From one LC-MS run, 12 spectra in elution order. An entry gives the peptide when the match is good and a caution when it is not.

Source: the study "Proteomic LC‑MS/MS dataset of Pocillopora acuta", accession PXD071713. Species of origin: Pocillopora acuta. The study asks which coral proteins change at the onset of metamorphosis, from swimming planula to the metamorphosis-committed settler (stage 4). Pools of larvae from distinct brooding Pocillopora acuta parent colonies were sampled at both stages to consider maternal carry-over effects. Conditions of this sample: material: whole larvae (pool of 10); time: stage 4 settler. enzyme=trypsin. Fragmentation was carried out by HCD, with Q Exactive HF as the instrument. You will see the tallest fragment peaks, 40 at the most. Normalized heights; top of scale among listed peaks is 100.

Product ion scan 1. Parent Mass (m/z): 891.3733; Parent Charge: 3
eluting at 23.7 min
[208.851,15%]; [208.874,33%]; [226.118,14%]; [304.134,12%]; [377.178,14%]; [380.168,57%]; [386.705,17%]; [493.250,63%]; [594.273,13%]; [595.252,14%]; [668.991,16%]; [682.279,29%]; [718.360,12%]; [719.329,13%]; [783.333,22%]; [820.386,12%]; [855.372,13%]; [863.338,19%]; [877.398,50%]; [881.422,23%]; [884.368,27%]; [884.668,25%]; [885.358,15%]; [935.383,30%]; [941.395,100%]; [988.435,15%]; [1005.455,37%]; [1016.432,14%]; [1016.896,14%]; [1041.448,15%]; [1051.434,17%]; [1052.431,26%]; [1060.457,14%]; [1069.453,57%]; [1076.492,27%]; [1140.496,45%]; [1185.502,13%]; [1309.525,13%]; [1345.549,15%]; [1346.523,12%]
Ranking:
* NQHIPQYC(+57.02)GSC(+57.02)WAQGTTSAM(+15.99)SDR at M+1 (secure)
Formula: C108H163N35O39S3
Marked peaks:
| m/z | ion |
|---|---|
| 226.118 | internal PQ |
| 377.178 | y3 |
| 380.168 | b3 |
| 493.250 | b4 |
| 595.252 | y5 |
| 682.279 | y6 |
| 718.360 | b6 |
| 719.329 | y7-CH4SO |
| 783.333 | y7 |
| 877.398 | y9-CH4SO |
| 881.422 | b7 |
| 884.368 | y8 |
| 885.358 | prec-NH3+++ |
| 941.395 | y9 |
| 1005.455 | y10-CH4SO |
| 1041.448 | b8 |
| 1051.434 | y10-H2O |
| 1052.431 | y10-NH3 |
| 1069.453 | y10 |
| 1076.492 | y11-CH4SO |
| 1140.496 | y11 |
| 1185.502 | b10 |
| 1309.525 | y12-NH3 |
| 1345.549 | b11 |

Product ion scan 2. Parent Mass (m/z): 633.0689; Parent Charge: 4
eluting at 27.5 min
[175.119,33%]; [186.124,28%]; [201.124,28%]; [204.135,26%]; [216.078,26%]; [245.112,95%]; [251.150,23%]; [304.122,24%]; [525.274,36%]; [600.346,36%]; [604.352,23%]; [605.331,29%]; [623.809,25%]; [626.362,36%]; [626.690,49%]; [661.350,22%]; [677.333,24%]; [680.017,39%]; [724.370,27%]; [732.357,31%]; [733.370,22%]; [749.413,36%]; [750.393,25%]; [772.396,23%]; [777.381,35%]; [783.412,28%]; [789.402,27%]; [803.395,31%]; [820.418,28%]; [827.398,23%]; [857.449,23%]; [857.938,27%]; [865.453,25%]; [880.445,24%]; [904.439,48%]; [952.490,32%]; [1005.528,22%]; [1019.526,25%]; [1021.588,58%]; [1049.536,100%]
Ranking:
* VVC(+57.02)MGPGLHDGVAGKPSNFTINTR at M+2 (probable)
Formula: C108H175N33O33S2
Marked peaks:
| m/z | ion |
|---|---|
| 175.119 | y1 |
| 525.274 | y9++ |
| 604.352 | y5 |
| 680.017 | y20+++ |
| 857.449 | y16++ |
| 865.453 | y7 |
| 952.490 | y8 |
| 1019.526 | y20++ |
| 1049.536 | y9 |

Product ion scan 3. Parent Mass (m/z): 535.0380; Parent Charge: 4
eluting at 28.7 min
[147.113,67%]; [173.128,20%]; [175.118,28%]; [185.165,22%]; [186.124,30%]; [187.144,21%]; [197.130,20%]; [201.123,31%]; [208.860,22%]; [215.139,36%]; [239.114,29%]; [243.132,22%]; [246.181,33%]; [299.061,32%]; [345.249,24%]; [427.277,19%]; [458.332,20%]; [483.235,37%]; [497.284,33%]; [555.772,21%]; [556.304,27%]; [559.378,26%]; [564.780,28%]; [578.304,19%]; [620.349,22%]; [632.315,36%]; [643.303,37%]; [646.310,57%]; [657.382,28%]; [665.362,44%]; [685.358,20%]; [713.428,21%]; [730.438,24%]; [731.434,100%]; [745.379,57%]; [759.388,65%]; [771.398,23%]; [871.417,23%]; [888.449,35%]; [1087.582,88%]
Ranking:
* KGQLEEEGKEYLGDTLVVK at M+2 (secure)
Formula: C94H155N23O33
Marked peaks:
| m/z | ion |
|---|---|
| 147.113 | y1 |
| 173.128 | y3++ |
| 186.124 | b2 |
| 187.144 | internal TL-CO |
| 197.130 | internal TL-H2O |
| 215.139 | internal TL |
| 243.132 | internal LE |
| 246.181 | y2 |
| 345.249 | y3 |
| 458.332 | y4 |
| 555.772 | b10-H2O++ |
| 556.304 | b5 |
| 559.378 | y5 |
| 564.780 | b10++ |
| 646.310 | b11++ |
| 657.382 | y6-NH3 |
| 685.358 | b6 |
| 713.428 | y7-H2O |
| 731.434 | y7 |
| 871.417 | b8 |

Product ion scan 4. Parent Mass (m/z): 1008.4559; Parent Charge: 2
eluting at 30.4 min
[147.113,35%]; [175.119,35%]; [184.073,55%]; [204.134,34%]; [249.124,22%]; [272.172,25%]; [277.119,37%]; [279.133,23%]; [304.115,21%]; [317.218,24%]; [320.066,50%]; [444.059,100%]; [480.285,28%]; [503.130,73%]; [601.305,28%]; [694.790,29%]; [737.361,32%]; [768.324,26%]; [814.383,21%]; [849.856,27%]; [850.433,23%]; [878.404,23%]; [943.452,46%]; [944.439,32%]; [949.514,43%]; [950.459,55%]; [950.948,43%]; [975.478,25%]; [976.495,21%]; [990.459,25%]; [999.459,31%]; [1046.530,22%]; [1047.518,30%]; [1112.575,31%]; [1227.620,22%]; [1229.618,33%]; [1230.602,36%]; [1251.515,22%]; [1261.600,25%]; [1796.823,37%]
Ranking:
* DPNSEELDHDVHFYIGK at M+1 (secure)
Formula: C89H127N23O31
Marked peaks:
| m/z | ion |
|---|---|
| 147.113 | y1 |
| 204.134 | y2 |
| 317.218 | y3 |
| 480.285 | y4 |
| 694.790 | b12++ |
| 768.324 | b13++ |
| 849.856 | b14++ |
| 1230.602 | y10 |
| 1251.515 | b11 |

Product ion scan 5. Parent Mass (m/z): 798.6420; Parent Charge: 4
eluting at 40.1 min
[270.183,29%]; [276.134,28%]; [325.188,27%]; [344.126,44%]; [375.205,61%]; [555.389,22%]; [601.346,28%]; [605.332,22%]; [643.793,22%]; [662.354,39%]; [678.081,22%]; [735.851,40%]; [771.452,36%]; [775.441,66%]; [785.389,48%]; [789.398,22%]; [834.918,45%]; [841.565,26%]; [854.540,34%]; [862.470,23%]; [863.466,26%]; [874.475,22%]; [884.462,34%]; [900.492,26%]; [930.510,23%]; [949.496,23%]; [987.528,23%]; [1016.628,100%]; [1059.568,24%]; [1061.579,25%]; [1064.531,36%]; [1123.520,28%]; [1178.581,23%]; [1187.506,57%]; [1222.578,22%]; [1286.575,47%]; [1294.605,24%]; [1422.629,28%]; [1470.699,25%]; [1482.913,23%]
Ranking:
* KLDTFGLSSDNDEVVVAIVSDDGM(+15.99)KYPMK at M+2 (probable)
Formula: C138H221N33O49S2
Marked peaks:
| m/z | ion |
|---|---|
| 270.183 | internal VVA |
| 375.205 | y3 |
| 605.332 | b5 |
| 643.793 | y11++ |
| 662.354 | b6 |
| 735.851 | y13++ |
| 775.441 | b7 |
| 785.389 | y14++ |
| 834.918 | y15++ |
| 862.470 | b8 |
| 863.466 | b8 M+1 |
| 884.462 | y16++ |
| 949.496 | b9 |
| 1064.531 | b10 |
| 1123.520 | y10-CH4SO |
| 1178.581 | b11 |
| 1187.506 | y10 |
| 1222.578 | y11-CH4SO |
| 1286.575 | y11 |
| 1422.629 | b13 |
| 1470.699 | y13 |

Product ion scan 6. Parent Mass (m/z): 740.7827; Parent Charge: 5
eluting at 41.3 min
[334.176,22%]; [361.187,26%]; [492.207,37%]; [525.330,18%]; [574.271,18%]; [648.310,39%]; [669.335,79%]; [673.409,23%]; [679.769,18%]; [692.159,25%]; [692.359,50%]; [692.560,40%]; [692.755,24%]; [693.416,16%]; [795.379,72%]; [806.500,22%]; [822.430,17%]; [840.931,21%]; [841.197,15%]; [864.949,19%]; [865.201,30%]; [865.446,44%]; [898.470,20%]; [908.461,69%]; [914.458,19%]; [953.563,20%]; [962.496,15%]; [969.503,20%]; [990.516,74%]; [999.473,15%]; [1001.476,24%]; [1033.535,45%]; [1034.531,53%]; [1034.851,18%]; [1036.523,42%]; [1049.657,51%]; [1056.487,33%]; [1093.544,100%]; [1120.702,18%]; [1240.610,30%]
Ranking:
* EIPSEFLHEDDQC(+57.02)VAIKDINPQAPVHFLVIPK at M+1 (uncertain)
* EIPSEFLHEDDQC(+57.02)VAIKDIN(+0.98)PQAPVHFLVIPK (outside chance)
Marked peaks, taking the likeliest candidate:
| m/z | ion |
|---|---|
| 525.330 | y9++ |
| 673.409 | y12++ |
| 692.159 | y30^5 |
| 692.359 | y30^5 M+1 |
| 692.560 | y30^5 M+2 |
| 692.755 | y30^5 M+3 |
| 1049.657 | y9 |
| 1120.702 | y10 |

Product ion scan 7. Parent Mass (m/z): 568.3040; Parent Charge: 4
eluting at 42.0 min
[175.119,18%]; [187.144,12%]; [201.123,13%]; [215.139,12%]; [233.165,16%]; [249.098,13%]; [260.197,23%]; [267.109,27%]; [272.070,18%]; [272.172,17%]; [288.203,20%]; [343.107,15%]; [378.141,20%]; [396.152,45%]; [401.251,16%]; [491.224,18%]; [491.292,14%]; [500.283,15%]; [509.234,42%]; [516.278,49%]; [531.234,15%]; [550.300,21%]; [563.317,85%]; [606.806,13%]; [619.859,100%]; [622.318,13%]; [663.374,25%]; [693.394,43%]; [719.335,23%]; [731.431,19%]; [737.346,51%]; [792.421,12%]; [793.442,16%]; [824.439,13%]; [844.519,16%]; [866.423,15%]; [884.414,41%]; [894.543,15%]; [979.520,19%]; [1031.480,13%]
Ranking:
* EHEIIDFFLGSHLKDEVLK at M+1 (secure)
Formula: C105H161N25O31
Marked peaks:
| m/z | ion |
|---|---|
| 249.098 | b2-H2O |
| 260.197 | y2 |
| 267.109 | b2 |
| 378.141 | b3-H2O |
| 396.152 | b3 |
| 491.224 | b4-H2O |
| 491.292 | y8++ |
| 509.234 | b4 |
| 563.317 | y10++ |
| 619.859 | y11++ |
| 622.318 | b5 |
| 693.394 | y12++ |
| 719.335 | b6-H2O |
| 731.431 | y6 |
| 737.346 | b6 |
| 824.439 | y14++ |
| 844.519 | y7 |
| 884.414 | b7 |
| 1031.480 | b8 |

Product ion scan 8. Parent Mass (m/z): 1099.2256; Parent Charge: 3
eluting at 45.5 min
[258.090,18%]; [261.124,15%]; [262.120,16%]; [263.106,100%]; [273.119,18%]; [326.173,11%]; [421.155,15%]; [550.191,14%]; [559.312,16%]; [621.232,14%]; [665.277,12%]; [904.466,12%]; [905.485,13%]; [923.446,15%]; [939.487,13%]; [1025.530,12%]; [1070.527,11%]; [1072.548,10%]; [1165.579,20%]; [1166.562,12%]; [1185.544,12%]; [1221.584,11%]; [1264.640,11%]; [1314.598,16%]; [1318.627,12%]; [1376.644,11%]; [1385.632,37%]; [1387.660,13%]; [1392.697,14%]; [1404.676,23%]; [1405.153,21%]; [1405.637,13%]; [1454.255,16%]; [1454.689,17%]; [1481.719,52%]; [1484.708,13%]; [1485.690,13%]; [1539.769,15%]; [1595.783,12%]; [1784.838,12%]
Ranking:
* KLEELNDKLQNAITAQVAEDFMDTTTNLK at M+2 (probable)
Formula: C141H233N37O51S
Marked peaks:
| m/z | ion |
|---|---|
| 559.312 | y5-NH3 |
| 905.485 | b16++ |
| 923.446 | y8 |
| 1070.527 | y9 |
| 1185.544 | y10 |
| 1314.598 | y11 |
| 1385.632 | y12 |
| 1484.708 | y13 |
| 1784.838 | y16 |

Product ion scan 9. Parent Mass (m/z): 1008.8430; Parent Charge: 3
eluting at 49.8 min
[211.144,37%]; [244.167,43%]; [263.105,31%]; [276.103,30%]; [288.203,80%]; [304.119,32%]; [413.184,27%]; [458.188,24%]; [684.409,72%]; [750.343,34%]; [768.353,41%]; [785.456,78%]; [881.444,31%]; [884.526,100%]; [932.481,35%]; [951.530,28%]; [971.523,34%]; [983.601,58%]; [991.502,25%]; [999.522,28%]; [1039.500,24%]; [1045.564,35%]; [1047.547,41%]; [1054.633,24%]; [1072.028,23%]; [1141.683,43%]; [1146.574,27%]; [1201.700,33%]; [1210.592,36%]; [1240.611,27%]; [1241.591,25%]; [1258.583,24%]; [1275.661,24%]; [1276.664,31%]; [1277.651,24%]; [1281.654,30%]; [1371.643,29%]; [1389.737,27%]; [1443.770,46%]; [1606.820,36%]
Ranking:
* TYQDFLIPSSTYYGGGMSAVVTPIADIR at M+2 (probable)
Formula: C137H208N32O43S
Marked peaks:
| m/z | ion |
|---|---|
| 211.144 | internal IP |
| 263.105 | internal DF |
| 276.103 | internal GMS |
| 288.203 | y2 |
| 684.409 | y6 |
| 750.343 | b6-H2O |
| 768.353 | b6 |
| 785.456 | y7 |
| 881.444 | b7 |
| 884.526 | y8 |
| 983.601 | y9 |
| 1054.633 | y10 |
| 1443.770 | y15 |
| 1606.820 | y16 |

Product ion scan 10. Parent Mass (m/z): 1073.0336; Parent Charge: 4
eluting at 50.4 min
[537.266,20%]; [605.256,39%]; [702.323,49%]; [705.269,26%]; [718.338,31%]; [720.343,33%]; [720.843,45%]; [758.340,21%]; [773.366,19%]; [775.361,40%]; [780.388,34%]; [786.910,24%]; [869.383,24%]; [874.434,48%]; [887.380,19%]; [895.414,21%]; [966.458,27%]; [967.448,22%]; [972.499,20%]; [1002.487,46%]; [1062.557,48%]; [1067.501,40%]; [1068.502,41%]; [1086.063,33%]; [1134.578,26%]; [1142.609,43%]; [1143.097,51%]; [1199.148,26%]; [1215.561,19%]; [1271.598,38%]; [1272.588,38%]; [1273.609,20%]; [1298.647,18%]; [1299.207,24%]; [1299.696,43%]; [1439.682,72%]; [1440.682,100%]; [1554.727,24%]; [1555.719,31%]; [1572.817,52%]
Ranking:
* VYGSFMTTPEEAYDVSLLIDLEQLPSDEKEKEELIQK at M+2 (uncertain)
Marked peaks:
| m/z | ion |
|---|---|
| 786.910 | y13++ |
| 869.383 | b8-H2O |
| 1086.063 | y18++ |
| 1142.609 | y19++ |
| 1199.148 | y20++ |
| 1299.207 | y22++ |
| 1572.817 | y13 |

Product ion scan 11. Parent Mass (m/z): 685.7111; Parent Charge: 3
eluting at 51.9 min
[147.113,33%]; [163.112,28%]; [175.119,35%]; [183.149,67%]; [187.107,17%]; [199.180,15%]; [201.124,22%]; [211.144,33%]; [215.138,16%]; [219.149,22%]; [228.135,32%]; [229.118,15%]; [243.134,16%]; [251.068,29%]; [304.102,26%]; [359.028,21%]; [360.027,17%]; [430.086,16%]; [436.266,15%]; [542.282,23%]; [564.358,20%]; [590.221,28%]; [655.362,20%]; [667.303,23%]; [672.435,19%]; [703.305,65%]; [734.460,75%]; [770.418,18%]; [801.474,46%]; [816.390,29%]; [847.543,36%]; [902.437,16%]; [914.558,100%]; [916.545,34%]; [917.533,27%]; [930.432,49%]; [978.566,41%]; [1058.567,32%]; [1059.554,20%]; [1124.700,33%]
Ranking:
* M(+15.99)QEQGLINPIIEIDLAIK at M+1 (probable)
Formula: C91H156N22O29S
Marked peaks:
| m/z | ion |
|---|---|
| 147.113 | y1 |
| 590.221 | b5 |
| 672.435 | y6 |
| 703.305 | b6 |
| 801.474 | y7 |
| 816.390 | b7 |
| 902.437 | a8 |
| 914.558 | y8 |
| 930.432 | b8 |
| 1124.700 | y10 |

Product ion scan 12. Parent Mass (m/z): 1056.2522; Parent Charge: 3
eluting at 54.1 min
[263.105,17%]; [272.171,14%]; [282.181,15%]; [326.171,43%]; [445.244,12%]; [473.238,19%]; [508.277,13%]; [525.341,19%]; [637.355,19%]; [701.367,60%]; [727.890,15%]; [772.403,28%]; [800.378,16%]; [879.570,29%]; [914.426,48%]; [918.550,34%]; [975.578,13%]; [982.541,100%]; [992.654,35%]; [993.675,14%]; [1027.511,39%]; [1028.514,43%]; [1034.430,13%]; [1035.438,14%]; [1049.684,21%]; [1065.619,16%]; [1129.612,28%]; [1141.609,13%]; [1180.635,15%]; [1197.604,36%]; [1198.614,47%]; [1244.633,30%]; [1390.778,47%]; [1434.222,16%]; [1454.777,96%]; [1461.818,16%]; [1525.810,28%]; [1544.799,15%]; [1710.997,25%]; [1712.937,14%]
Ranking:
* LGVKPLASIIGFADASVAPIDFPIAPAAAM(+15.99)PK at M+2 (probable)
Formula: C148H238N34O40S
Marked peaks:
| m/z | ion |
|---|---|
| 263.105 | internal DF |
| 282.181 | internal PLA |
| 326.171 | internal PID |
| 473.238 | internal PIDF |
| 525.341 | b11++ |
| 701.367 | y7 |
| 727.890 | y14++ |
| 772.403 | y8 |
| 879.570 | b9 |
| 982.541 | y10 |
| 992.654 | b10 |
| 1049.684 | b11 |
| 1065.619 | y11-CH4SO |
| 1129.612 | y11 |
| 1180.635 | y12-CH4SO |
| 1244.633 | y12 |
| 1390.778 | y14-CH4SO |
| 1454.777 | y14 |
| 1461.818 | y15-CH4SO |
| 1525.810 | y15 |
| 1710.997 | b18 |